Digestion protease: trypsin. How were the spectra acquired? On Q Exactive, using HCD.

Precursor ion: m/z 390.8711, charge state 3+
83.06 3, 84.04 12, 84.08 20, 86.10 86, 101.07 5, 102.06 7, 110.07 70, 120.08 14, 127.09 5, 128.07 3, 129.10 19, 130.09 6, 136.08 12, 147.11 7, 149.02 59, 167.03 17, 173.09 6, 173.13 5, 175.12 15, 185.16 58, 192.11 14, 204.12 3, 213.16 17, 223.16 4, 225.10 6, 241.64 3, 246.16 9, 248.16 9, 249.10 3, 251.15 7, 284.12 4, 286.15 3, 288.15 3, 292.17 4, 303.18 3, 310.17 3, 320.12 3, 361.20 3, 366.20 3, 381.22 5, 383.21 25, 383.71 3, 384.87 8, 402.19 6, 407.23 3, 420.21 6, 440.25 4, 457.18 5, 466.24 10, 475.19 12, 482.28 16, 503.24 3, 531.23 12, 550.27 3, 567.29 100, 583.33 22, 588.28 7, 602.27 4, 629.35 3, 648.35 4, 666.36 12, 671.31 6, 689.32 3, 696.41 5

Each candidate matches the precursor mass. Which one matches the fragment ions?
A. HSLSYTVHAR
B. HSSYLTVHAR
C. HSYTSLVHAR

Best fit: B
Compare the matched b and y ions: 11 for A, 13 for B and 8 for C.

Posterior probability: 99%
Identified fragments:
175.12: y1
246.16: y2
383.21: y3
192.11: y3²⁺
482.28: y4
241.64: y4²⁺
583.33: y5
292.17: y5²⁺
696.41: y6
225.10: b2
475.19: b4
588.28: b5
689.32: b6
457.18: b4-H2O
671.31: b6-H2O
384.87: precursor-H2O³⁺
86.10: imm. L/I
110.07: imm. H
136.08: imm. Y